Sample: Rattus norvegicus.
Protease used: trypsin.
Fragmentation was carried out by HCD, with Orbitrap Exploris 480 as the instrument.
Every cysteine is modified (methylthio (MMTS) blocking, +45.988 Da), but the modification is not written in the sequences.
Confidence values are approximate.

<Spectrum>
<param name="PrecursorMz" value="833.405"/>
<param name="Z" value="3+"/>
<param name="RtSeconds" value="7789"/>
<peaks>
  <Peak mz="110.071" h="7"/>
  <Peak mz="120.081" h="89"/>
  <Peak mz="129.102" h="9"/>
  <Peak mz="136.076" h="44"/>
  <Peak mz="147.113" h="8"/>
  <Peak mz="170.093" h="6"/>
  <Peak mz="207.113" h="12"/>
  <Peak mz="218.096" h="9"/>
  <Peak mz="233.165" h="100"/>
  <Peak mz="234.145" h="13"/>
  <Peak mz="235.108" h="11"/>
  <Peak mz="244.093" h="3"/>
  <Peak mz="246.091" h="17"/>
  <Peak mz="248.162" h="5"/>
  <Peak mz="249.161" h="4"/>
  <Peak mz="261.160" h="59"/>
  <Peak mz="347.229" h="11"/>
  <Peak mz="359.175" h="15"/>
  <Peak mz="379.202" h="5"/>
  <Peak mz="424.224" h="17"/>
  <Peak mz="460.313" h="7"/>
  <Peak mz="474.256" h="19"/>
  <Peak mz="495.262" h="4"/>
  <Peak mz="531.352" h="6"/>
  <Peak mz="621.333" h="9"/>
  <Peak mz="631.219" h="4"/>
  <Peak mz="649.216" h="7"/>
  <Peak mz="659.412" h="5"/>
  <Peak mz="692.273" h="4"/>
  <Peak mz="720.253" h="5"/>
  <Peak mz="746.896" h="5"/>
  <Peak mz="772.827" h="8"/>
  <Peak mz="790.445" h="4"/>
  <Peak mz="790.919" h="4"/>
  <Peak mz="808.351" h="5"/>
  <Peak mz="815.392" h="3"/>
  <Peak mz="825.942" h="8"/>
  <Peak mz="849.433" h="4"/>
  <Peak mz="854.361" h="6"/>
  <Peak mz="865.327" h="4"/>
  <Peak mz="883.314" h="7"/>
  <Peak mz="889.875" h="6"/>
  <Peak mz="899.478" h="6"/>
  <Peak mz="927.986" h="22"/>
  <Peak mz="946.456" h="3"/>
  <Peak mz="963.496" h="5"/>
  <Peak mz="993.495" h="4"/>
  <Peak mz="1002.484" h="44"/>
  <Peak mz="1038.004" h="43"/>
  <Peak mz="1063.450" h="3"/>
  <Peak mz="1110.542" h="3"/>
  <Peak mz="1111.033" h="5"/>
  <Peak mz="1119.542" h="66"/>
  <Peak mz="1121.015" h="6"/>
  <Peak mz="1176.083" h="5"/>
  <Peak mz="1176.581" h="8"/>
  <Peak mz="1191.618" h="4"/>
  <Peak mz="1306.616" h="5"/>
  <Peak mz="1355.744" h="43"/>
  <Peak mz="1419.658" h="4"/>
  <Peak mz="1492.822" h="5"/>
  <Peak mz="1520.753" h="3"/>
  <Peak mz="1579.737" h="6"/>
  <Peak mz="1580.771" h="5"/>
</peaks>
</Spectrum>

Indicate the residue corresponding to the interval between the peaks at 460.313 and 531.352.
They sit 71.039 apart, and that matches alanine (A) (residue mass 71.037).

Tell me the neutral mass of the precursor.
2497.193 Da, from (m/z − 1.00728) × 3.

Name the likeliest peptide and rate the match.
FLYACGFASHPDEELLQALLSK (0.99)

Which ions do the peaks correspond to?
ion	m/z
a2	233.165
immonium F	120.081
y20²⁺	1119.542
b2	261.160
y18²⁺	1002.484
immonium Y	136.076
y19²⁺	1038.004
y12	1355.744
y17²⁺	927.986
b3	424.224
y2	234.145
internal YA-CO	207.113
y3	347.229
internal YA	235.108
y11-NH3²⁺	621.333
y1-H2O	129.102
y15²⁺	825.942
y21²⁺ 13C	1176.581
y1	147.113
immonium H	110.071
y4	460.313
y16²⁺	899.478
y5	531.352
y6	659.412
y20-NH3²⁺	1111.033
y13	1492.822
y13²⁺	746.896
y21²⁺	1176.083
y18-H2O²⁺	993.495
b4	495.262
y20-H2O²⁺	1110.542

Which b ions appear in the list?
b2, b3 and b4.

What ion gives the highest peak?
The m/z 233.165 peak is a2, meaning the first 2 residues (FL), charge 1+, minus CO.

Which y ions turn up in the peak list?
y1, y2, y3, y4, y5, y6, y12, y13, y15, y16, y17, y18, y19, y20 and y21.

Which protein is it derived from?
Microsomal triglyceride transfer protein large subunit (Mttp, D4A1W8), residues 393 to 414.